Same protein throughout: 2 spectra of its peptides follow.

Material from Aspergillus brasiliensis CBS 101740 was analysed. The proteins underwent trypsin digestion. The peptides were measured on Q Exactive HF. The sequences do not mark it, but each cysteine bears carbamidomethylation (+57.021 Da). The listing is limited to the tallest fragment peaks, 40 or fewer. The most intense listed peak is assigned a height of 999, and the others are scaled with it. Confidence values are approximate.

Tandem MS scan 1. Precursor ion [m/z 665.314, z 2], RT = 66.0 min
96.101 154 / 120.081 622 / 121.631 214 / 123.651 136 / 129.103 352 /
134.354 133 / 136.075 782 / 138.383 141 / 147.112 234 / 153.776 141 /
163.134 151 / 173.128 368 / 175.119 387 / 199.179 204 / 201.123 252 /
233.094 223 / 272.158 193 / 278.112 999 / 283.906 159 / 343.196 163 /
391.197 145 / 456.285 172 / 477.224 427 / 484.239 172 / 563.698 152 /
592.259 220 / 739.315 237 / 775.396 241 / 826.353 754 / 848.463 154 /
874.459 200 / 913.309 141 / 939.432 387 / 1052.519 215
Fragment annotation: 175.119 y1 +R | 477.224 y5 | 739.315 y7 +FD | 826.353 y8 +S | 939.432 y9 +L | 1052.519 y10 +L | 278.112 b2 +YN | 391.197 b3 +L | 120.081 F immonium | 136.075 Y immonium
Best hit: YNLLSFDGGGMR
Confidence: near certain, 99%
Probable second peptide in the scan: SLAAIVVETAEAR [z=2] - 201.123 b2 | 272.158 b3 | 343.196 b4 | 456.285 b5 | 775.396 y7 | 874.459 y8

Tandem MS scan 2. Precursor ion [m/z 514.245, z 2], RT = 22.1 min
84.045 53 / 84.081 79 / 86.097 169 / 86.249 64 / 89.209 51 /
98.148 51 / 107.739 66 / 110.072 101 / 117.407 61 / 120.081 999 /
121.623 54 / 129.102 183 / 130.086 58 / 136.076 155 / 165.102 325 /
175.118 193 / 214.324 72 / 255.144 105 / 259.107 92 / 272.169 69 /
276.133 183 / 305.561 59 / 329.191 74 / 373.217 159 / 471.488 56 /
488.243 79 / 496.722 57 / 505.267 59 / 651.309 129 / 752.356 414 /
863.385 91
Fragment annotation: 175.118 y1 +R | 272.169 y2 +P | 373.217 y3 +T | 488.243 y4 +D | 651.309 y5 +Y | 752.356 y6 +T | 276.133 b2 +FQ | 255.144 y2-NH3 | 863.385 y7-NH3 | 259.107 b2-NH3 | 84.045 Q-NH3 immonium | 120.081 F immonium | 136.076 Y immonium
Best hit: FQTYDTPR
Confidence: near certain, 99%

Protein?
PNPLA domain-containing protein (ASPBRDRAFT_675270, A0A1L9UKX2).

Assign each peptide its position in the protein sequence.
YNLLSFDGGGMR (9-20), FQTYDTPR (213-220).

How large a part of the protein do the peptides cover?
Coverage: 20 of 480 residues, 4%.